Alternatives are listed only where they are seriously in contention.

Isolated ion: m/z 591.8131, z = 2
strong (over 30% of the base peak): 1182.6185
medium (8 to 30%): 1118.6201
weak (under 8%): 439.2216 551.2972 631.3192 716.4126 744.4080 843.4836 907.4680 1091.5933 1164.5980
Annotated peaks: [(439.2216, "y3"), (631.3192, "b5"), (744.4080, "b6"), (907.4680, "b7"), (716.4126, "a6"), (1182.6185, "p")]
Call: M[Oxidation]RDVILYEK
Match confidence: good, 90%
Could also be: none close
Formula: C52H87N13O16S | Error: +0.2 ppm | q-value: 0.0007 | Measured neutral mass: 1181.612 Da

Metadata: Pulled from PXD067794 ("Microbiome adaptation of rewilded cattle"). The origin of the sample is Bos taurus. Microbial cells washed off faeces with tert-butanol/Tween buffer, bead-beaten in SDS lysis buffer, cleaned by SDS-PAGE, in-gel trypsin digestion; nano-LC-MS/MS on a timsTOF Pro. The sample: material: feces; setting: rewilded free-ranging herd, forest and coastal foraging; extract: microbial cell protein, in-gel tryptic digest. The digest was prepared with trypsin. MS instrument: timsTOF Pro.